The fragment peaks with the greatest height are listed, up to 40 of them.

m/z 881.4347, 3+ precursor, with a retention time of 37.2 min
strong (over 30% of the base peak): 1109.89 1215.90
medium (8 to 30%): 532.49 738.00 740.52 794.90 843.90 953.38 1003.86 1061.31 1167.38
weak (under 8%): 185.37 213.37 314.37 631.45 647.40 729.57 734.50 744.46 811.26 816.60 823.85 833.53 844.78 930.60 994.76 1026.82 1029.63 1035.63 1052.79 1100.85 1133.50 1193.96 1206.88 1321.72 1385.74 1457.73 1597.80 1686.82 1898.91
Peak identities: 532.49 (y6); 647.40 (y7); 833.53 (y9); 1035.63 (y11); 738.00 (y14^2); 1686.82 (y16); 953.38 (y18^2); 1003.86 (y19^2); 1061.31 (y20^2); 1109.89 (y21^2); 740.52 (y21^3); 1167.38 (y22^2); 1215.90 (y23^2); 213.37 (b2); 816.60 (y9-17); 930.60 (y10-18); 1457.73 (y14-17); 1100.85 (y21-18^2); 1206.88 (y23-18^2); 185.37 (a2); 843.90 (y16^2 or y24^3)
Candidate: LVPDPDTFAVLPWRSDGEDGSAAAR
Reliability: 90%
Calculated mass: 2641.2772 Da
Matched intensity: 80%

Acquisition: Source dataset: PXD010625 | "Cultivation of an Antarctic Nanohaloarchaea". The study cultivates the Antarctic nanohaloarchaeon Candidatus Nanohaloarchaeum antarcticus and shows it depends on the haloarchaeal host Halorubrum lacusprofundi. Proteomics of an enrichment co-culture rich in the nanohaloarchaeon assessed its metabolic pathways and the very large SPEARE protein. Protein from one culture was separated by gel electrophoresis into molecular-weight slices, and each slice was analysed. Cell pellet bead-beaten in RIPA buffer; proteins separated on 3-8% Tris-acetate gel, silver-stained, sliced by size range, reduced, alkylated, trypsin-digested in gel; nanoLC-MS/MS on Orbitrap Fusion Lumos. Sample details: run type: fraction series; organism: Candidatus Nanohaloarchaeum antarcticus with Halorubrum lacusprofundi (enrichment co-culture); material: cells (whole cell protein extract); extract: SDS-PAGE gel slice, in-gel trypsin digest; fraction: gel slice 52-95 kDa. enzyme=trypsin. Instrument for these spectra: Orbitrap Fusion Lumos. Fragment m/z values are accurate only to about 0.5.